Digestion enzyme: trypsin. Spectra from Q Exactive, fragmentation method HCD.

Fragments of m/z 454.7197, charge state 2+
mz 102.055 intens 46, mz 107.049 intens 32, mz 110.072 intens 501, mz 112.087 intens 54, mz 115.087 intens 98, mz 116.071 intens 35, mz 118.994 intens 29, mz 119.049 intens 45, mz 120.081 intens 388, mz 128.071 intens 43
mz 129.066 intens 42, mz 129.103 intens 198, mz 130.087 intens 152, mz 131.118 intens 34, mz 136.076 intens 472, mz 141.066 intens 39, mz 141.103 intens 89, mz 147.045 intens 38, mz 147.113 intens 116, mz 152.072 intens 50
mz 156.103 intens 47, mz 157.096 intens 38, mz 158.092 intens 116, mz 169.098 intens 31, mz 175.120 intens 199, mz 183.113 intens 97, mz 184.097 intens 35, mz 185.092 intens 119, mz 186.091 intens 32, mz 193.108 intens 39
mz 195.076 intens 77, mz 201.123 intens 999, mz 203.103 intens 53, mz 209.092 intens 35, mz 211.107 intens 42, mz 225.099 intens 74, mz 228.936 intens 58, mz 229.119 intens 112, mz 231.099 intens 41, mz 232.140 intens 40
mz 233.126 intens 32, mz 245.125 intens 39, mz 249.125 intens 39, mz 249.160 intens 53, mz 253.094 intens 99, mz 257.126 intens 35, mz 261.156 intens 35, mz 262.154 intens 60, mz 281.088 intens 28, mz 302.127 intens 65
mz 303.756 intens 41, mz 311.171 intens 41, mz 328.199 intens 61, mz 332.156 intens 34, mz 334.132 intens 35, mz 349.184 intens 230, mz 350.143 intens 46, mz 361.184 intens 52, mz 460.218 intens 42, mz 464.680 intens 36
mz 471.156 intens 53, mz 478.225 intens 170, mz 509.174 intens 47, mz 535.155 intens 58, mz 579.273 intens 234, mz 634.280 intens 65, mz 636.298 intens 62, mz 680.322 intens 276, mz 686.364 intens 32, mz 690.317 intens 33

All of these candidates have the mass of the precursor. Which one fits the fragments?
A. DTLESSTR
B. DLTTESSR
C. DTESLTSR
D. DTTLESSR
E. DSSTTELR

DLTTESSR, option B. b and y ions matched to peaks: 2 for A, 7 for B, 2 for C, 4 for D and 1 for E.

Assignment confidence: very strong, 99%
Assignments: Imm-E at 102.055, Imm-R-NH3 at 112.087, y1-NH3+ at 158.092, y1+ at 175.120, a2+ at 201.123, b2-H2O+ at 211.107, b2+ at 229.119, y4-NH3++ at 231.099, y2-NH3+ at 245.125, y2+ at 262.154, y3-NH3+ at 332.156, y3+ at 349.184, y4-H2O+ at 460.218, y4+ at 478.225, y5+ at 579.273, y6+ at 680.322